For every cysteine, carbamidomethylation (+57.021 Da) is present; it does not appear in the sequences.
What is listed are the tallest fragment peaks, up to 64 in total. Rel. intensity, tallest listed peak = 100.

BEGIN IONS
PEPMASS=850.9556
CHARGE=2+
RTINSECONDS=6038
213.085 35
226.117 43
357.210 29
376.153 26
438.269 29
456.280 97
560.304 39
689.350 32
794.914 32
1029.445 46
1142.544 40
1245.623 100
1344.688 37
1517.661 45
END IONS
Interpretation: IDKVTDVLQEGQEVK, 90%
Modifications: none; Chemical formula: C73H125N19O27; Precursor error: -1.5 ppm; Share of listed intensity explained: 58%; Bond coverage: 4 of 14; Protein match: Polyribonucleotide nucleotidyltransferase (pnp, Q9HV59); Residues: 660-674; Protein's organism: Pseudomonas aeruginosa; Observed mass: 1699.897 Da; Residues the ladder does not order: I1-K3, T5-Q9, G11-K15
Peak assignments: 357.21 (b3), 438.27 (b4-H2O), 456.28 (b4), 560.30 (y5), 689.35 (y6), 1245.62 (y11), 1344.69 (y12)

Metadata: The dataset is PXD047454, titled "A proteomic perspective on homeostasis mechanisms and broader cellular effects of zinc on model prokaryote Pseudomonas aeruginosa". Sample from Pseudomonas aeruginosa PAO1. The sample: material: cells; medium: M9 minimal medium; time: 16 h (mid-log phase). Cleaved with trypsin. These spectra were measured on Q Exactive.